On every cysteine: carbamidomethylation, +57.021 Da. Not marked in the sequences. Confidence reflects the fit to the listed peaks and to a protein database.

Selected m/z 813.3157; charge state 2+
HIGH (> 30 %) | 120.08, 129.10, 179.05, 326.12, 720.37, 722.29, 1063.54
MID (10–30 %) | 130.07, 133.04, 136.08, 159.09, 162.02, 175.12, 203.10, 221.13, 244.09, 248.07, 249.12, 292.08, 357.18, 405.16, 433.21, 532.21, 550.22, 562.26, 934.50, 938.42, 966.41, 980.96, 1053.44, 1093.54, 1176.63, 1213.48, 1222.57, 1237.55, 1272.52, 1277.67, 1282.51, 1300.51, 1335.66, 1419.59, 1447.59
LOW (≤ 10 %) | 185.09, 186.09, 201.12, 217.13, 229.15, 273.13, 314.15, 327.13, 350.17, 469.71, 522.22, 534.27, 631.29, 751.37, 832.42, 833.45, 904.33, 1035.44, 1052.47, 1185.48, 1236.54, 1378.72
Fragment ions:
179.05  y1
326.12  y2
904.33  y7
562.26  b4
722.29  b5
966.41  b7
1053.44  b8
1213.48  b9
1300.51  b10
1447.59  b11
1035.44  b8-H2O
1282.51  b10-H2O
534.27  a4
938.42  a7
1185.48  a9
1272.52  a10
120.08  Imm-F
133.04  Imm-C(cam)
Match: FREECPFSCSFC
Certainty: 0.99
Mods: only the fixed ones
Molecular formula: C69H96N18O22S3
Monoisotopic mass: 1624.6109 Da
Error: +3.7 ppm
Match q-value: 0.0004
Protein's organism: Nematostella vectensis
Order not fixed by the main ion series: F1-E4, P6-F7

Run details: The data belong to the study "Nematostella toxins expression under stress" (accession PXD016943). Sample source (organism): Nematostella vectensis. The sample: material: whole polyps (3 females pooled); strain: North Carolina population; treatment: control (20 °C, normal conditions). Digestion: trypsin. Fragmentation was carried out by HCD, with Q Exactive as the instrument.